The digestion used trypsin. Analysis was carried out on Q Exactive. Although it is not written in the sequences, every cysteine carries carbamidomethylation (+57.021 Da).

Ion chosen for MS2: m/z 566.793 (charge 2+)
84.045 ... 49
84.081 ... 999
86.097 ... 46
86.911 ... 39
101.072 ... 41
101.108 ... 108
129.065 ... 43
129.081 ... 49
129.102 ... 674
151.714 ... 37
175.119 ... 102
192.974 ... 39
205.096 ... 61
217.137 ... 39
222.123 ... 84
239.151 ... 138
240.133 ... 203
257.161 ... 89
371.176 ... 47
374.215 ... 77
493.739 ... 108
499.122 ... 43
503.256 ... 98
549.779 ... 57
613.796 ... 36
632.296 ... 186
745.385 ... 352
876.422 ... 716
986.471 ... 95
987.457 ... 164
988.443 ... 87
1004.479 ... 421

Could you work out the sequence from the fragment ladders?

The neutral mass calculated from the precursor m/z 566.793 and charge 2+ is 1131.571 Da.

y series, C-terminal end first, starting from the mass of water plus a proton (19.018):
y1 175.119: +156.101 = R
y3 374.215: +199.096 = a gap that may be A + Q (this step gives no order)
y4 503.256: +129.041 = E
y5 632.296: +129.040 = E
y6 745.385: +113.089 = L/I
y7 876.422: +131.037 = M
y8 1004.479: +128.057 = Q
How far from the last y ion to MH+? 128.10 = K

The steps fix KQMLEE<199.096>R, where a mass stands for residues that they leave open. Mass does not tell L from I, so L stands for either.

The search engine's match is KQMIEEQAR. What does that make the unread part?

199.096: QA, 199.096 by calculation
The peptide's calculated mass is 1131.571 Da.

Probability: 0.99
Interpreted peaks:
84.045,E-H2O immonium
84.081,K-NH3 immonium
86.097,L/I immonium
101.072,Q immonium
101.108,a1
175.119,y1
239.151,b2-H2O
240.133,b2-NH3
257.161,b2
371.176,b3-NH3
374.215,y3
493.739,y8-H2O²⁺
503.256,y4
632.296,y5
745.385,y6
876.422,y7
986.471,y8-H2O
987.457,y8-NH3
1004.479,y8